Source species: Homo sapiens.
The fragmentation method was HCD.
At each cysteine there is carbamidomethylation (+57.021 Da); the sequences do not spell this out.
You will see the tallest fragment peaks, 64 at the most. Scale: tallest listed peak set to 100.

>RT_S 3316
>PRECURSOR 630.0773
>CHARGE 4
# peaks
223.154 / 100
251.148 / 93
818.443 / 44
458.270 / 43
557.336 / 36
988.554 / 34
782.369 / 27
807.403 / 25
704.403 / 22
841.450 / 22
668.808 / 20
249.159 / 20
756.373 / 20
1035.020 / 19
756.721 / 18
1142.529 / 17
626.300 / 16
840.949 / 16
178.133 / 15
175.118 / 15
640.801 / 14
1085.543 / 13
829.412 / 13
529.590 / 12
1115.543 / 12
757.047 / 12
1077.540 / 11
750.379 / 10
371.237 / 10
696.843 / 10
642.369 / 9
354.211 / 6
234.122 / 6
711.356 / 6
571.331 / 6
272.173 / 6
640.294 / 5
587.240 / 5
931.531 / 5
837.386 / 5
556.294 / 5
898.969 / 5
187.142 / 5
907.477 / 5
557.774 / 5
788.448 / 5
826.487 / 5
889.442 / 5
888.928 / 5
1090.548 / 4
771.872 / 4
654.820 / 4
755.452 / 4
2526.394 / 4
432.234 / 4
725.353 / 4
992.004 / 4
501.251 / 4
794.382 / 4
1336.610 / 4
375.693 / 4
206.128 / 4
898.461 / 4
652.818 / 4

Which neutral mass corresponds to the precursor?
Applying (m/z − 1.00728) × 4 yields 2516.280 Da.

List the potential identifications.
1. HLPTSWDWRNVHGINFVSPVR - confident

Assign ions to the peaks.
175.118: y(1), 371.237: y(3), 458.270: y(4), 557.336: y(5), 704.403: y(6), 818.443: y(7), 931.531: y(8), 988.554: y(9), 840.949: y(14) 2+, 898.461: y(15) 2+, 1035.020: y(17) 2+, 1085.543: y(18) 2+, 756.373: y(19) 3+, 251.148: b(2), 837.386: b(7), 696.843: b(11) 2+, 529.590: b(13) 3+, 354.211: y(3)-NH3, 223.154: a(2), 556.294: WRNV internal, 587.240: PTSWD internal, 841.450: y(14) 2+ isotope, 898.969: y(15) 2+ isotope

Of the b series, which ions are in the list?
b2, b7, b11 and b13.

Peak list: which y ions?
y1, y3, y4, y5, y6, y7, y8, y9, y14, y15, y17, y18 and y19.